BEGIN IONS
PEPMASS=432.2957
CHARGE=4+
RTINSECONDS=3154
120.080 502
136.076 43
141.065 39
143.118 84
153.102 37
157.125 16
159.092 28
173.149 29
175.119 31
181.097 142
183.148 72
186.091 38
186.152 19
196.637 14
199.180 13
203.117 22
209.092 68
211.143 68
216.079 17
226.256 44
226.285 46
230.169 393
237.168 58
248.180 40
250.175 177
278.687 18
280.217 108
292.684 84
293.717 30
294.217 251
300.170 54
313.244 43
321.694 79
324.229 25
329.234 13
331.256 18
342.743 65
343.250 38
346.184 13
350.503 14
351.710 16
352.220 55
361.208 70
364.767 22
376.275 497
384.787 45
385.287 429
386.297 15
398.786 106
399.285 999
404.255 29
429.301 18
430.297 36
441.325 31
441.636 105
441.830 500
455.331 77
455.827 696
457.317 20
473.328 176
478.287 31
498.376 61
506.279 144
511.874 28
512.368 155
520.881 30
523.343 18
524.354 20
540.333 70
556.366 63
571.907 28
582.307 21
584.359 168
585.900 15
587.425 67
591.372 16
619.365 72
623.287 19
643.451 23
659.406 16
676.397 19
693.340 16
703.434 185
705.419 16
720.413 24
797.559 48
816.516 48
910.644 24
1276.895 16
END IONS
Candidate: (tmt)-K(tmt)PLIIFT(-h2o)PK(tmt), probable
Formula: C77[13C]12H147N14[15N]3O16
Monoisotopic mass: 1725.1525 Da
Mass error: +0.7 ppm
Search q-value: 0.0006
Precursor neutral mass: 1725.154 Da
Residues whose order the peaks leave open: none
Identified fragments: 376.275 [y1], 473.328 [y2], 237.168 [y2²⁺], 556.366 [y3], 278.687 [y3²⁺], 703.434 [y4], 352.220 [y4²⁺], 816.516 [y5], 587.425 [b1], 294.217 [b1²⁺], 342.743 [b2²⁺], 797.559 [b3], 399.285 [b3²⁺], 910.644 [b4], 455.827 [b4²⁺], 512.368 [b5²⁺], 585.900 [b6²⁺], 153.102 [int T(-h2o)P-CO], 181.097 [int T(-h2o)P], 183.148 [int PL-CO], 211.143 [int PL], 324.229 [int PLI], 120.080 [imm(F)], 230.169 [whole tag]

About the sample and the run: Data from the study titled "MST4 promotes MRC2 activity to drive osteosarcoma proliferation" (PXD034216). Sample species: Homo sapiens. Sample details: strain: SaOS-2; material: osteosarcoma cells; tmt mix: MST4 overexpression and empty vector control, three replicates each. The sample was digested using trypsin. The measurements used Orbitrap Fusion as the mass spectrometer and HCD for fragmentation.